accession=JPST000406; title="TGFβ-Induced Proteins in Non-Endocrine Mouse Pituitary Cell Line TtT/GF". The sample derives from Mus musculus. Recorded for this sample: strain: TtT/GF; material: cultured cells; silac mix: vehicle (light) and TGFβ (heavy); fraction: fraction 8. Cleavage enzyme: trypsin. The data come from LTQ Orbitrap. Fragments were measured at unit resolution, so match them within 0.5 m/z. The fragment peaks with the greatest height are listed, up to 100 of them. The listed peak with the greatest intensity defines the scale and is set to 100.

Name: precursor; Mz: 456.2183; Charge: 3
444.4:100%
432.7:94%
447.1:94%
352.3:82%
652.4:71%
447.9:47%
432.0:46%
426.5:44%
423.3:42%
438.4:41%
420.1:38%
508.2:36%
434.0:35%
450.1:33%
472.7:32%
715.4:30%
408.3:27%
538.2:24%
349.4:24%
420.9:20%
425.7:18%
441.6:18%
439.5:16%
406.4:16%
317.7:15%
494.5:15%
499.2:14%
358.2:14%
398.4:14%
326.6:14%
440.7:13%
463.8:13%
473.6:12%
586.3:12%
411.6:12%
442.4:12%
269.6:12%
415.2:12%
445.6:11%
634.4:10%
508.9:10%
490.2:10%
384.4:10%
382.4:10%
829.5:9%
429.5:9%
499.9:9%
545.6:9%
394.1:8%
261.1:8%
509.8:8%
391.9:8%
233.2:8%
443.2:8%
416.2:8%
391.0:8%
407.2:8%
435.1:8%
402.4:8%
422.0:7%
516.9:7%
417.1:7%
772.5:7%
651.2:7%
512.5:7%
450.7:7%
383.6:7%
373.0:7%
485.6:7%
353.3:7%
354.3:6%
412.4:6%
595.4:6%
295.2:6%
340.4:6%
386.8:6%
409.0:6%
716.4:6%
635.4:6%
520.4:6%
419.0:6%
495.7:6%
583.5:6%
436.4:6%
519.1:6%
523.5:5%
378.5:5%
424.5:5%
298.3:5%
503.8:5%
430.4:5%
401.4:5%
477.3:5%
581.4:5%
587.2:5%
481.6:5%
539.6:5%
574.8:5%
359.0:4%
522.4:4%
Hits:
  TTHFVEGGDAGNR[+6.0201] - 99%
Mods: a heavy SILAC label on R13 | Error: -2.8 ppm | Bond coverage: 7 of 12 | Protein: Large ribosomal subunit protein uL30 (Rpl7, P14148) | Order taken from the database: T1-V5, N12-R13
Explained peaks:
295.2	y2+
352.3	y3+
423.3	y4+
538.2	y5+
595.4	y6+
298.3	y6++
652.4	y7+
586.3	b5+
715.4	b6+
358.2	b6++
386.8	b7++
829.5	b8+
415.2	b8++
472.7	b9++
508.2	b10++
520.4	y5-H2O+
349.4	b6-H2O++
353.3	y3+ M+1
424.5	y4+ M+1
587.2	b5+ M+1
716.4	b6+ M+1